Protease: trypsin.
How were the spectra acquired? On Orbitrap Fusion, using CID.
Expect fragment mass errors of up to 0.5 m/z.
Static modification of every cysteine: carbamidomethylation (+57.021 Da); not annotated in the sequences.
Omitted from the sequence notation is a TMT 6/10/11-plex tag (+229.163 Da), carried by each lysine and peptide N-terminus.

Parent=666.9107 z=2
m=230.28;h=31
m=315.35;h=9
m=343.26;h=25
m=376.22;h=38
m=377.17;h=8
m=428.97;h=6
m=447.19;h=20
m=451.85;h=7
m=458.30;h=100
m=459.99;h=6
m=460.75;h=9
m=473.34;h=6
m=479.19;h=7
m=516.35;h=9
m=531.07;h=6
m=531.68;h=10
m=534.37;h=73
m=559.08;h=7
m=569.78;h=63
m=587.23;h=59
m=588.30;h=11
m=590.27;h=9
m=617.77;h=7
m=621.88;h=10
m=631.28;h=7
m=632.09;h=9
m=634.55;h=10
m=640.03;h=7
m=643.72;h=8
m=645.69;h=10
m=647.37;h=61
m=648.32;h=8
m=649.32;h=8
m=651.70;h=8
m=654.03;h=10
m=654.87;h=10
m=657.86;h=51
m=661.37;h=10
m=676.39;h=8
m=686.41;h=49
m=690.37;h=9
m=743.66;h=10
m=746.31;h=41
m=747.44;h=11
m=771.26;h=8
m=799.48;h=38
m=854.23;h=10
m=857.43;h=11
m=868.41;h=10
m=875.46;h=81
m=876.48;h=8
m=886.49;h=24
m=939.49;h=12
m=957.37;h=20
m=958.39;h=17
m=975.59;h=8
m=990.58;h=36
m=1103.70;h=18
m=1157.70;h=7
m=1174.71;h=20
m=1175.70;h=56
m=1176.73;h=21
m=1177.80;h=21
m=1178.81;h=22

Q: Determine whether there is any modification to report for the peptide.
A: None.

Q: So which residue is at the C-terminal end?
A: Lysine (K)

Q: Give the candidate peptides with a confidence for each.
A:
1) LDEVLSAK: 0.99

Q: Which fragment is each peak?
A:
- 315.35: a1 or y4-H2O²⁺
- 343.26: b1
- 376.22: y1
- 377.17: y1+i
- 447.19: y2
- 458.30: b2
- 516.35: y3-H2O
- 534.37: y3
- 587.23: b3
- 588.30: b3+i
- 647.37: y4
- 648.32: y4+i
- 657.86: parent-H2O²⁺
- 686.41: b4
- 746.31: y5
- 747.44: y5+i
- 799.48: b5
- 868.41: b6-H2O
- 875.46: y6
- 876.48: y6+i
- 886.49: b6
- 939.49: b7-H2O
- 957.37: b7
- 990.58: y7

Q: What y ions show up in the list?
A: y1, y2, y3, y4, y5, y6 and y7.